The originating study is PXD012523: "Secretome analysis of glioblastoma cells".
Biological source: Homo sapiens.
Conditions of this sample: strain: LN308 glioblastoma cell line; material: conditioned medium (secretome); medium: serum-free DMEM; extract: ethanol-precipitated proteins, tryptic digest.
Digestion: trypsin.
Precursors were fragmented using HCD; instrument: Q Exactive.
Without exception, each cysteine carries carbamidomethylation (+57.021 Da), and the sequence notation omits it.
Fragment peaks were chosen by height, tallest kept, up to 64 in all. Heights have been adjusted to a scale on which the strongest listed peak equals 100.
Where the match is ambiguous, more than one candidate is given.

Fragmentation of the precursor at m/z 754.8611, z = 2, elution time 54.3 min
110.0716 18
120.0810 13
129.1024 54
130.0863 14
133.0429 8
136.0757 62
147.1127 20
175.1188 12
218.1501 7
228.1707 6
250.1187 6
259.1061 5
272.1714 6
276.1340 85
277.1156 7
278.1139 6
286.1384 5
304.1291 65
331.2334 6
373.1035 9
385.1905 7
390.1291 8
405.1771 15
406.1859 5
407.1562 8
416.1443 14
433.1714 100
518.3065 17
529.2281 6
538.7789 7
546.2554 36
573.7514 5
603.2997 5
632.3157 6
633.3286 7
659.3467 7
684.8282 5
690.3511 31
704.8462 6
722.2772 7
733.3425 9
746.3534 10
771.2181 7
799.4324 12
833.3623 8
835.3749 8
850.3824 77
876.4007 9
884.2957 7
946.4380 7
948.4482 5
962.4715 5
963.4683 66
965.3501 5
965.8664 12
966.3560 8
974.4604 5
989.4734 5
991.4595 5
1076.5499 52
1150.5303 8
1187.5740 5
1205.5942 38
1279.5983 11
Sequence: [Delta:H(2)C(2)]-NYELLCGDNTRK (moderate, 80%)
Identified fragments: 433.1714 (b3+), 276.1340 (a2+), 850.3824 (y7+), 963.4683 (y8+), 304.1291 (b2+), 136.0757 (immonium Y), 129.1024 (y1-H2O+), 1076.5499 (y9+), 1205.5942 (y10+), 546.2554 (b4+), 690.3511 (y6+), 147.1127 (y1+), 518.3065 (y4+), 405.1771 (a3+), 130.0863 (y1-NH3+), 416.1443 (b3-NH3+), 746.3534 (p-NH3++), 133.0429 (immonium C(cam)), 833.3623 (y7-NH3+), 633.3286 (y5+), 946.4380 (y8-NH3+), 538.7789 (y9++), 529.2281 (b4-NH3+), 603.2997 (y10++), 1187.5740 (y10-H2O+), 684.8282 (y11++)